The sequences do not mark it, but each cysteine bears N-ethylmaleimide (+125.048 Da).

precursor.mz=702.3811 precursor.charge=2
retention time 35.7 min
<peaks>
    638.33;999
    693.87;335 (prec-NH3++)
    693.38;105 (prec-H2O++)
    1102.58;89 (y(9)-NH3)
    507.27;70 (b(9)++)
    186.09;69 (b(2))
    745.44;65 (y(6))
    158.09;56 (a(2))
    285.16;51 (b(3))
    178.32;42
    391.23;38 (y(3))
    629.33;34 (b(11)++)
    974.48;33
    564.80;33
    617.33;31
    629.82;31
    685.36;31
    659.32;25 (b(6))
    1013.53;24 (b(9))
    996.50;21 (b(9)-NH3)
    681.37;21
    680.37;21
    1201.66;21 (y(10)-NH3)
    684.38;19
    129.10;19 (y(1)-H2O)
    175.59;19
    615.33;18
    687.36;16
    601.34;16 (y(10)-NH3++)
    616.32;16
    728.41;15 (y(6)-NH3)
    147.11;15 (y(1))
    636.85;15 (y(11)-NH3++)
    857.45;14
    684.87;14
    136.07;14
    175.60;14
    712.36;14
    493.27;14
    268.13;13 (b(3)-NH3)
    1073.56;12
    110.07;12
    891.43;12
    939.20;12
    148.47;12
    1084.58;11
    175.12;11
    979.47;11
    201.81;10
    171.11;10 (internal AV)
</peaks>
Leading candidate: NAVSMRPTRPFK - 0.75; alternatively something unlisted - 0.25

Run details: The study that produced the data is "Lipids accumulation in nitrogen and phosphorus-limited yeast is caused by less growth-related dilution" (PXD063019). Species in the dataset: Yarrowia lipolytica and Rhodotorula toruloides. Recorded for this sample: strain: IFO0880; material: cells; method: label-free data-dependent acquisition, Orbitrap Fusion Lumos. The peptides result from digestion with trypsin. How were the ions fragmented? By HCD.